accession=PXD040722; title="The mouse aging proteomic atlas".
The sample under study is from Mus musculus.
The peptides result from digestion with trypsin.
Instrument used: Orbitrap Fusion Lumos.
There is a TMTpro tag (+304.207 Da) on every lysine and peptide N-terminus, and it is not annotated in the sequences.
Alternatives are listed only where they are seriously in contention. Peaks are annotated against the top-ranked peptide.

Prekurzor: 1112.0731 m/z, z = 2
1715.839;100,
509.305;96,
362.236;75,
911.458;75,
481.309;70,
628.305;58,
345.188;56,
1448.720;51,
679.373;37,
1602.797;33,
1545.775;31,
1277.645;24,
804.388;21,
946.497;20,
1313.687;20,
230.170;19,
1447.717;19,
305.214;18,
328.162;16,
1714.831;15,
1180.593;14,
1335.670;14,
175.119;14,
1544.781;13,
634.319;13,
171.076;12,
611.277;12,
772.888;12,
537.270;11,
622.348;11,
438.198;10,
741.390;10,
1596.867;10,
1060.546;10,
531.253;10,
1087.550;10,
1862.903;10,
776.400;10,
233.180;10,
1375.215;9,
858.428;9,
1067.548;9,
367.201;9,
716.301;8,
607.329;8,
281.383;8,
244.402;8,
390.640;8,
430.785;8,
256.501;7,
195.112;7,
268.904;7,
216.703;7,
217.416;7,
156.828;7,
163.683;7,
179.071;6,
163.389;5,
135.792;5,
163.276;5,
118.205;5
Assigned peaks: 171.076 int. P[Oxidation]G; 175.119 y1; 305.214 whole tag; 328.162 y3-NH3; 345.188 y3; 362.236 b1; 438.198 int. P[Oxidation]GPP[Oxidation]G; 481.309 a2; 509.305 b2; 531.253 y5; 537.270 int. P[Oxidation]GPP[Oxidation]GV; 611.277 y6-NH3; 622.348 b3; 628.305 y6; 679.373 b4; 741.390 y7; 772.888 y16 2+; 911.458 y9; 946.497 b7; 1067.548 y11; 1180.593 y12; 1277.645 y13; 1447.717 y15; 1544.781 y16; 1714.831 y18
Possible sequences:
1. GFP[Oxidation]GPP[Oxidation]GPP[Oxidation]GVP[Oxidation]GLPGEP[Oxidation]GR (favoured, 75%)